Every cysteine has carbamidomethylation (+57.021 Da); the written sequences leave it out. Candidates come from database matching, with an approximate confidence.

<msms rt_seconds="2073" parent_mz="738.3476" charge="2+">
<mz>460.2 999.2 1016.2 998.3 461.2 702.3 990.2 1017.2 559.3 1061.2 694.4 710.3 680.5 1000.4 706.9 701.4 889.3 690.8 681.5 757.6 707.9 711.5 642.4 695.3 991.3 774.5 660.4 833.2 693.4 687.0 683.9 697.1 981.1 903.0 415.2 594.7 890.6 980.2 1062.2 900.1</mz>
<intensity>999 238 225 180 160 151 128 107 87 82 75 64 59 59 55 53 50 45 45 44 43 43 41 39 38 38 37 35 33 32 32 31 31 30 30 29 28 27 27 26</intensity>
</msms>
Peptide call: ADDIATDNTVPSTR, 0.99
Modified residues: none
Precursor mass error: -6.3 ppm
Matched intensity: 70%
Bond coverage: 6 of 13
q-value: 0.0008
From protein: Flagellar L-ring protein (flgH, Q88ER9)
Residues: 184-197
Taxon: Pseudomonas putida
Precursor neutral mass: 1474.681 Da
Labelled peaks: 460.2 y4 | 999.2 b10-NH3 | 1016.2 b10 | 998.3 b10-H2O | 461.2 y4 isotope | 702.3 b7 | 990.2 y9 | 1017.2 b10 isotope | 559.3 y5 | 1061.2 y10 | 991.3 y9 isotope | 660.4 y6 | 415.2 b4 | 1062.2 y10 isotope | 900.1 b9-NH3

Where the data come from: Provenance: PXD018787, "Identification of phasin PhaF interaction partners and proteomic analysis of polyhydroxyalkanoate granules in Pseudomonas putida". Sample source (organism): Pseudomonas putida KT2440. Experimental condition: strain: KT2440; material: PHA granules; medium: M63 nitrogen-limited minimal medium with 15 mM sodium octanoate; time: 24 hours; extract: glycerol gradient granule isolation. Enzymatic digestion was performed using trypsin. Acquired on LTQ Orbitrap Velos with CID. Fragment masses are of low resolution, good to about 0.5 m/z.